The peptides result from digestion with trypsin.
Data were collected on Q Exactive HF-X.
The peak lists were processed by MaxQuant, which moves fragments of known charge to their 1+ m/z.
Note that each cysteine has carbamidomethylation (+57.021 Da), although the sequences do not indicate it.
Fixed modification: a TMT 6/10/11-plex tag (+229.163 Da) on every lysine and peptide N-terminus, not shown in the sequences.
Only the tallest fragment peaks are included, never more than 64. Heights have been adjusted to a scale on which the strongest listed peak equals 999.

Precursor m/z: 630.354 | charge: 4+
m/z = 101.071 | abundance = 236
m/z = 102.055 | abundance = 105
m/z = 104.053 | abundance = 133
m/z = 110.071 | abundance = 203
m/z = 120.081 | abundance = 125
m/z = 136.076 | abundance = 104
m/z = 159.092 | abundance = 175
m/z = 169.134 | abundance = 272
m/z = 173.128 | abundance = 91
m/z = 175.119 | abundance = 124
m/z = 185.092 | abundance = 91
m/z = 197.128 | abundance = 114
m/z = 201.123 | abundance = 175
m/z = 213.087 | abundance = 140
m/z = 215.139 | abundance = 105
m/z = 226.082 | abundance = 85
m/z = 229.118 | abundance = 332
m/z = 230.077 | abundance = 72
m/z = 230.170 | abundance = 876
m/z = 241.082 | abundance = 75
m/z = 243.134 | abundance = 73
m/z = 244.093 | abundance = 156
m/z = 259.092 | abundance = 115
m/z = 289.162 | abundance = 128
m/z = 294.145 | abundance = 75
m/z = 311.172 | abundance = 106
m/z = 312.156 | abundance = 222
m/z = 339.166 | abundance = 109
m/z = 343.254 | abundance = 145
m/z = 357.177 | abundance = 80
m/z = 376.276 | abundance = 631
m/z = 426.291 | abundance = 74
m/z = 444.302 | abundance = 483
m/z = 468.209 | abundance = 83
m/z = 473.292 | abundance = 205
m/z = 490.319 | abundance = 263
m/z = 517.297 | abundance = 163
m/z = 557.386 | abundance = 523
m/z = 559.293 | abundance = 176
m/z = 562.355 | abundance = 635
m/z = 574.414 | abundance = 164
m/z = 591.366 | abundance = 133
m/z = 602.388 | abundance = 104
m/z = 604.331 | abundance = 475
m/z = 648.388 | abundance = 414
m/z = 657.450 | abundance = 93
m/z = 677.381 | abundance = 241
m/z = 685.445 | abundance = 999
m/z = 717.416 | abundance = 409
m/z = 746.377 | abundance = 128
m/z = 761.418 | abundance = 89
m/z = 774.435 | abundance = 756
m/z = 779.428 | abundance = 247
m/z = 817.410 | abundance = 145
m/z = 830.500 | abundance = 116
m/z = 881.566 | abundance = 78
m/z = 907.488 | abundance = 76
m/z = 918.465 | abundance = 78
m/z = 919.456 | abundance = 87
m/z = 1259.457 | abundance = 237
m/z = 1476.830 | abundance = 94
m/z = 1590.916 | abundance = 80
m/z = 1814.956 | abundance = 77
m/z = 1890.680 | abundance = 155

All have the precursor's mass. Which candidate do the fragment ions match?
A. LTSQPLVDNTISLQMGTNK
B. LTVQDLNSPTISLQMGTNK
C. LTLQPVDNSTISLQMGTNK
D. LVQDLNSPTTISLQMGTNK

Choose C, LTLQPVDNSTISLQMGTNK.

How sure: confident, 99%
Fragment annotation:
376.276	y1
490.319	y2
591.366	y3
648.388	y4
779.428	y5
907.488	y6
343.254	b1
444.302	b2
557.386	b3
685.445	b4
881.566	b6
473.292	y2-NH3
761.418	y5-H2O
426.291	b2-H2O
657.450	a4
312.156	PVD internal
101.071	imm(Q)
104.053	imm(M)
230.170	whole tag